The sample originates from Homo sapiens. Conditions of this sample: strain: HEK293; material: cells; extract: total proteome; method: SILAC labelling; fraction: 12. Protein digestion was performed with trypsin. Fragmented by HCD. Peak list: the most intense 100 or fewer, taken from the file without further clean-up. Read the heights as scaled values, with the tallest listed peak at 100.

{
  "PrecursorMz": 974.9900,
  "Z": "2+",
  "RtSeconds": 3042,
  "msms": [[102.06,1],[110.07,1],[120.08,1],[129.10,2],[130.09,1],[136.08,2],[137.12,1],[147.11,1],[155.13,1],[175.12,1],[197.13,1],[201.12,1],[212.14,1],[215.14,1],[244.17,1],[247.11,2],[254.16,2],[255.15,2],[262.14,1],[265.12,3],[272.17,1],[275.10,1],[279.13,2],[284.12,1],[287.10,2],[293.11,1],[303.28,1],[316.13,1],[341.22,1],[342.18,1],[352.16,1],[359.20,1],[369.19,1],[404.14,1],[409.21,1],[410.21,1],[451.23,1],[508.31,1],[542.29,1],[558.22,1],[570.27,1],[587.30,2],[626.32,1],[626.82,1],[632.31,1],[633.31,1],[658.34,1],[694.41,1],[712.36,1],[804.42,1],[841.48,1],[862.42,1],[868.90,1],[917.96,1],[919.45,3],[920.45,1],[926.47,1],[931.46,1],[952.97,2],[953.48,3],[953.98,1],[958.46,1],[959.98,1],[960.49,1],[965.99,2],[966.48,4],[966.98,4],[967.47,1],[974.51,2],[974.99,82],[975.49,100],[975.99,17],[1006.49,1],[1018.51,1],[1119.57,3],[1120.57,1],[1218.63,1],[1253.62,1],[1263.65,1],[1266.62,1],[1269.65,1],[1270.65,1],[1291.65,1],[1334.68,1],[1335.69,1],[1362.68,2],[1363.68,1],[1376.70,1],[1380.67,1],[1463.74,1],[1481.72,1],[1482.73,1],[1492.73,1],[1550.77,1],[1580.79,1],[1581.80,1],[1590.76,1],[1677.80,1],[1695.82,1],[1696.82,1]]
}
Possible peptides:
1. PRDVTNFTVGGFAPMSPR | 99%
Molecular formula: C86H133N25O25S; Theoretical neutral mass: 1947.9625 Da; Explained intensity: 84%; Bond coverage: 15 of 17; Protein match: Transcription elongation factor SPT5 (SUPT5H, O00267); Position in protein: 651-668
Peak annotations: y1 +R at 175.12, y2 +P at 272.17, y3 +S at 359.20, y5 +PM at 587.30, y6 +A at 658.34, y8 +GF at 862.42, y9 +G at 919.45, y10 +V at 1018.51, y11 +T at 1119.57, y12 +F at 1266.62, y13 +N at 1380.67, y14 +T at 1481.72, y15 +V at 1580.79, y16 +D at 1695.82, y17++ +R at 926.47, b2 +PR at 254.16, b3 +D at 369.19, b8 at 931.46, b12 at 1291.65, b13 +A at 1362.68, b15 +PM at 1590.76, b16 +S at 1677.80, y2-NH3 at 255.15, y3-NH3 at 342.18, y5-NH3 at 570.27, y17-NH3++ at 917.96, b3-NH3 at 352.16, b4-NH3 at 451.23, a12 at 1263.65, a13 at 1334.68, parent-H2O++ at 965.99, parent-NH3++ at 966.48, parent++ at 974.99, int(VT) at 201.12, int(PMS) at 316.13, immonium F at 120.08, y9 iso1 at 920.45, parent-NH3++ iso1 at 966.98, parent-NH3++ iso2 at 967.47, parent++ iso1 at 975.49, parent++ iso2 at 975.99, y11 iso1 at 1120.57, a13 iso1 at 1335.69, b13 iso1 at 1363.68, y14 iso1 at 1482.73, y15 iso1 at 1581.80, y16 iso1 at 1696.82